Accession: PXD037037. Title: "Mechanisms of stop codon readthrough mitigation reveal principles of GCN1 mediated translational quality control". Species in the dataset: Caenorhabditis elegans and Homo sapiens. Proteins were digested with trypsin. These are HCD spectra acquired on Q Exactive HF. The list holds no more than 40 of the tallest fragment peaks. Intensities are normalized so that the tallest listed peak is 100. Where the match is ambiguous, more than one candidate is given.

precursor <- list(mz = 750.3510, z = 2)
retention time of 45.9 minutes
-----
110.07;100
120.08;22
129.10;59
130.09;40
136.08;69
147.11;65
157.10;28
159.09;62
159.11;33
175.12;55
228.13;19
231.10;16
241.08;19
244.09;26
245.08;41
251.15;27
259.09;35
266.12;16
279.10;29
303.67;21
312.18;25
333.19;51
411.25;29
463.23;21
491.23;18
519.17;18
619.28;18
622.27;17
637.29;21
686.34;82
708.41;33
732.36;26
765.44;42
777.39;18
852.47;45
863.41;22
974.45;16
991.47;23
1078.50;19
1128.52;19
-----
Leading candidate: EELHQLQC(+57.02)EWK - 0.99
Modifications: carbamidomethylation on C8 | Precursor mass error: -0.0 ppm | Share of listed intensity explained: 49% | Backbone bonds with an ion: 7 of 10 | From protein: Midasin (MDN1, Q9NU22) | Location: 3256-3266 | Species: Homo sapiens | Neutral mass: 1498.687 Da | Order not fixed by the main ion series: L6-Q7, C8-E9
Ions assigned:
-----
110.07;100 = immonium H
120.08;22 = ?
129.10;59 = y1-18
130.09;40 = y1-17
136.08;69 = ?
147.11;65 = y1
157.10;28 = ?
159.09;62 = immonium W
159.11;33 = ?
175.12;55 = ?
228.13;19 = ?
231.10;16 = a2
241.08;19 = b2-18
244.09;26 = ?
245.08;41 = ?
251.15;27 = internal LH
259.09;35 = b2
266.12;16 = internal HQ
279.10;29 = ?
303.67;21 = ?
312.18;25 = ?
333.19;51 = y2
411.25;29 = ?
463.23;21 = ?
491.23;18 = b4-18
519.17;18 = ?
619.28;18 = b5-18
622.27;17 = y4
637.29;21 = b5
686.34;82 = ?
708.41;33 = ?
732.36;26 = b6-18
765.44;42 = ?
777.39;18 = ?
852.47;45 = ?
863.41;22 = y6
974.45;16 = ?
991.47;23 = y7
1078.50;19 = ?
1128.52;19 = y8
-----